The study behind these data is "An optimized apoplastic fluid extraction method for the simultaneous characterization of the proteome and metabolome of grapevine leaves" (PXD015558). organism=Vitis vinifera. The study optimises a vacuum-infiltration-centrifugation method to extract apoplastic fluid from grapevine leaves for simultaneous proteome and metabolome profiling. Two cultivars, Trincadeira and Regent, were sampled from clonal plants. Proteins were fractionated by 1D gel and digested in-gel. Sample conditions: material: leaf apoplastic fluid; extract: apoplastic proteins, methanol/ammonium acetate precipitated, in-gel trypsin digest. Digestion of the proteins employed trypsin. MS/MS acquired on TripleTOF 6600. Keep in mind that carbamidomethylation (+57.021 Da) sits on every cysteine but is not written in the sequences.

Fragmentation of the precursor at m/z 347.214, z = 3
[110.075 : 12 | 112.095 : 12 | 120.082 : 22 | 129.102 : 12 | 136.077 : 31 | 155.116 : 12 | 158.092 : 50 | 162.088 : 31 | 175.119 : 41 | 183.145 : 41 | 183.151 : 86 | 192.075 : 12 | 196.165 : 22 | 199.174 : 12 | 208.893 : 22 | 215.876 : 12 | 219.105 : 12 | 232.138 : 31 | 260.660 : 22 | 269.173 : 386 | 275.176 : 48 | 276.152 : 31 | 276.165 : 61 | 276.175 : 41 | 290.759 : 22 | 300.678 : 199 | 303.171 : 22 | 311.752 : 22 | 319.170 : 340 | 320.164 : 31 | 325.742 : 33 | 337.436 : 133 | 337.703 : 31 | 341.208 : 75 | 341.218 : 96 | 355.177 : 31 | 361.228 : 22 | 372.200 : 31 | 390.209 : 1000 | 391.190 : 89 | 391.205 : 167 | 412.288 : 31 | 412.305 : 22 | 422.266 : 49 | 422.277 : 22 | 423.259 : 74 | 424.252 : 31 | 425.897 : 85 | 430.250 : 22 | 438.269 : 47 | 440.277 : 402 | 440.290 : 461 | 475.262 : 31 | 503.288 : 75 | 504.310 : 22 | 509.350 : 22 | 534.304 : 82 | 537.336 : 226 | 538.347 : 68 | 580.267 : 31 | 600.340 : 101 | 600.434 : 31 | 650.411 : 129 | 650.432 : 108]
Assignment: [Delta:H(2)C(2)]-KSVVPIASGR
Confidence: 80%
Alternative assignments: none found
Neutral mass: 1038.620 Da
Explained peaks: y1 +R 175.119, y2 +G 232.138, y3 +S 319.170, y4 +A 390.209, y5 +I 503.288, y6 +P 600.340, y6++ 300.678, b1 +[Delta:H(2)C(2)]-K 155.116, b3 +SV 341.218, b4 +V 440.290, b5 +P 537.336, b5++ 269.173, b6 +I 650.432, b7++ +A 361.228, y1-NH3 158.092, y4-H2O 372.200, b4-H2O 422.277, b4-NH3 423.259, b5-NH3++ 260.660, b9-H2O++ 424.252, a4 412.288, a5 509.350, precursor-H2O+++ 341.208, b5 13C 538.347